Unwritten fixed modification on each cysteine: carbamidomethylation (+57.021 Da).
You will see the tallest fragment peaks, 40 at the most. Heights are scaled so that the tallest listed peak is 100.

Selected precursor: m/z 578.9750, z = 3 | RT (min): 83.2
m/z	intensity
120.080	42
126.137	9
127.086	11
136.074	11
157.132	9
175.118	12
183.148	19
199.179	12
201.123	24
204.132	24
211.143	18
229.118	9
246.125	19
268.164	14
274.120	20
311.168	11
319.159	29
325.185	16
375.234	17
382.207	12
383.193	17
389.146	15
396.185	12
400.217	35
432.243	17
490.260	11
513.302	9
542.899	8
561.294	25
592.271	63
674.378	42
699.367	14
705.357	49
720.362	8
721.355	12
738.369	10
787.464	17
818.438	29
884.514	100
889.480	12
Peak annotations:
- y5, 592.271
- y6, 705.357
- imm. F, 120.080
- b3, 400.217
- y7, 818.438
- y3, 319.159
- y2, 204.132
- a2, 201.123
- int LC, 274.120
- int LC-CO, 246.125
- y4, 432.243
- b3-NH3, 383.193
- int CLD, 389.146
- b6, 699.367
- y8, 889.480
- b3-H2O, 382.207
- b4, 513.302
- b2, 229.118
Assignment: DLK[Carbamyl]LADFALLCLDGK - 90%
PTMs: carbamylation on K3; Matched intensity: 52%; Backbone bonds with an ion: 11 of 14; Protein match: Lactotransferrin (LTF, P02788); Location: 584-598; Protein's organism: Homo sapiens; Residues the ladder does not order: D1-L2, A5-D6, G14-K15

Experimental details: The specimen is from Homo sapiens. Sample details: material: saliva. The protease used was trypsin. MS instrument: Q Exactive | fragmentation: HCD.